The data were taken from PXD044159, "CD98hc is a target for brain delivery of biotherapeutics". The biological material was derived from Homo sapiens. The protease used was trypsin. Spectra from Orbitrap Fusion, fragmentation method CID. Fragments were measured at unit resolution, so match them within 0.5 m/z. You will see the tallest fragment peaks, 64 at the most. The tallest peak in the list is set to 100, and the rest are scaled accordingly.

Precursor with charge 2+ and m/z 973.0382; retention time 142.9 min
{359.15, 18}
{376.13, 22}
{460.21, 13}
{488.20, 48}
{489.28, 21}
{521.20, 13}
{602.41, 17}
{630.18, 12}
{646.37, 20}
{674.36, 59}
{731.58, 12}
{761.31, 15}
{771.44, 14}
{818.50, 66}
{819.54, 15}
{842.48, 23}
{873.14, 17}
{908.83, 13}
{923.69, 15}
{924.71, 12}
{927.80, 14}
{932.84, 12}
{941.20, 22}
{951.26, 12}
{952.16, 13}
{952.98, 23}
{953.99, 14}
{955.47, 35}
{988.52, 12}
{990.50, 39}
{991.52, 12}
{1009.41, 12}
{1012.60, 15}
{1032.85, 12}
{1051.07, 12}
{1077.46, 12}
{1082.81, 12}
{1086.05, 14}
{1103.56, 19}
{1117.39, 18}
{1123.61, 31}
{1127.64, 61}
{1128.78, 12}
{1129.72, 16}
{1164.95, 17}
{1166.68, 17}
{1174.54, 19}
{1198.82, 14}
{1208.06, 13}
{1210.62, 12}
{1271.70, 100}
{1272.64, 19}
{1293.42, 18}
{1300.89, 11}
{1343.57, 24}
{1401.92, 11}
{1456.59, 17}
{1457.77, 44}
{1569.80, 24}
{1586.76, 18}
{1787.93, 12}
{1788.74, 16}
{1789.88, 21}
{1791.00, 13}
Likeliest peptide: (+229.16)-EEWPALGDSEILK(+229.16)
Assignment confidence: 99%
Chemical formula: C83[13C]8H143N17[15N]2O27 | Theoretical neutral mass: 1944.0610 Da | Mass error: +0.4 ppm | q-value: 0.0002 | From protein: Dystrophin (DMD, P11532) | Position in protein: 1073-1085
Fragment ions: 376.13: y1 | 489.28: y2 | 602.41: y3 | 731.58: y4 | 818.50: y5 | 990.50: y7 | 1103.56: y8 | 1174.54: y9 | 1271.70: y10 | 1457.77: y11 | 1586.76: y12 | 359.15: b1 | 488.20: b2 | 674.36: b3 | 771.44: b4 | 842.48: b5 | 955.47: b6 | 1012.60: b7 | 1127.64: b8 | 1343.57: b10 | 1456.59: b11 | 460.21: a2 | 646.37: a3 | 1569.80: b12 or y12-NH3 | 819.54: y5 isotope | 991.52: y7 isotope | 1128.78: b8 isotope | 1272.64: y10 isotope